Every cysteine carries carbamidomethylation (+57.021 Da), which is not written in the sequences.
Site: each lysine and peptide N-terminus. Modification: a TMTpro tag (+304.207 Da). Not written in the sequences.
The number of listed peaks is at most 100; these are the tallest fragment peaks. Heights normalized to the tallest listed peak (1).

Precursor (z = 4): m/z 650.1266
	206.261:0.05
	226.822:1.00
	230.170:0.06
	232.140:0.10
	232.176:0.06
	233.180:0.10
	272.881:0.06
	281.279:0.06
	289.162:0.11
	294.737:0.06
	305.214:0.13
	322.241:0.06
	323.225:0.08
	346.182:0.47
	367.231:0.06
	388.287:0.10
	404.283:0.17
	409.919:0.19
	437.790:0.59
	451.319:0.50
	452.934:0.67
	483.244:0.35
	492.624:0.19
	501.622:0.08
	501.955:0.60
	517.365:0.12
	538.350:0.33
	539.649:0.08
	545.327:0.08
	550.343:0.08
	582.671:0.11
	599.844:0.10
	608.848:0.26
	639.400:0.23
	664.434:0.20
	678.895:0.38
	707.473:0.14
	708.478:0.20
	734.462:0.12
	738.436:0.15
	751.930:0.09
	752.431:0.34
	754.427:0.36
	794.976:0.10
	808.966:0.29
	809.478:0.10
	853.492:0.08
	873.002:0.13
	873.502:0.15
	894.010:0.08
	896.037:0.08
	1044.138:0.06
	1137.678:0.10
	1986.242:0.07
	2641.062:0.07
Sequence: KHPQQEFLQVDTSK, probability 0.99
Molecular formula: C98[13C]21H192N24[15N]6O33; Precursor error: -0.8 ppm; Intensity explained: 49%; Neutral mass: 2596.477 Da
Matched peaks:
452.93  b6^3
501.96  b7^3
437.79  b2^2
451.32  y1
678.90  b6^2
754.43  y4
752.43  b7^2
538.35  y2
808.97  b8^2
639.40  y3
409.92  b5^3
873.50  b9^2 13C
305.21  whole tag
873.00  b9^2
539.65  b8^3
853.49  y5
550.34  b4^2
367.23  b4^3

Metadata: Digestion protease: trypsin. Data acquired on Orbitrap Fusion Lumos.